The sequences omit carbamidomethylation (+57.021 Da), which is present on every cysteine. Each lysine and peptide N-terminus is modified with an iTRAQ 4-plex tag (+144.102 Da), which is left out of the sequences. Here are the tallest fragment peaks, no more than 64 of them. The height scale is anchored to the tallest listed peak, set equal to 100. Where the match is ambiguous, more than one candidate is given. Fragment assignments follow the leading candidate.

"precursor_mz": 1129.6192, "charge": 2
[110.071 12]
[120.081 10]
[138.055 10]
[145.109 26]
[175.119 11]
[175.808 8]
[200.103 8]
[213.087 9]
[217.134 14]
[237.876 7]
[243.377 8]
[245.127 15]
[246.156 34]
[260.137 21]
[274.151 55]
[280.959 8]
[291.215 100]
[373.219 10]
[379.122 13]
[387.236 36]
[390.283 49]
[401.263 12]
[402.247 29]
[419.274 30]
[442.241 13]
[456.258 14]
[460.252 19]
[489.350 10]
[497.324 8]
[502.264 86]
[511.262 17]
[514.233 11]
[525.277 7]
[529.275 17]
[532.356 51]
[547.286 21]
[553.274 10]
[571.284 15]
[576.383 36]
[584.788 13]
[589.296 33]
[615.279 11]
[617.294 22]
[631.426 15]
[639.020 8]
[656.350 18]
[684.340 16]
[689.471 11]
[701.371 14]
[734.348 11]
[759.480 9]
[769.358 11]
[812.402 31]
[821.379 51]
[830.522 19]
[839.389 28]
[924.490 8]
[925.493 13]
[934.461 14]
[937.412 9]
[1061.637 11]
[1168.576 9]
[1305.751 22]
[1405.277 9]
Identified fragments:
y1 +K: 291.215
y2 +Q: 419.274
y3 +L: 532.356
y4 +V: 631.426
y5 +Q: 759.480
y6 +A: 830.522
b1 +D: 260.137
b2 +L: 373.219
b3 +S: 460.252
b4 +S: 547.286
b5 +H: 684.340
b6 +Q: 812.402
b7 +L: 925.493
b9 +NE: 1168.576
b9^2: 584.788
y2-18: 401.263
y2-17: 402.247
b3-18: 442.241
b4-18: 529.275
b8-18^2: 511.262
a5: 656.350
H immonium: 110.071
F immonium: 120.081
whole tag: 145.109
Suggested sequence: DLSSHQLNEFLAQVLQK, 0.99
Modified residues: only the fixed ones
Chemical formula: C95[13C]6H164N26[15N]2O30
Monoisotopic mass: 2257.2310 Da
Error: -3.2 ppm
Bond coverage: 14 of 16
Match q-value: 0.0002
Source protein: Leukotriene A-4 hydrolase (Lta4h, P24527)
Protein positions: 494-510
Taxon: Mus musculus
Precursor neutral mass: 2257.224 Da

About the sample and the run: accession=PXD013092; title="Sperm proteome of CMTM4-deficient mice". Sample source (organism): Mus musculus. Protease: trypsin. Instrument of acquisition: Q Exactive.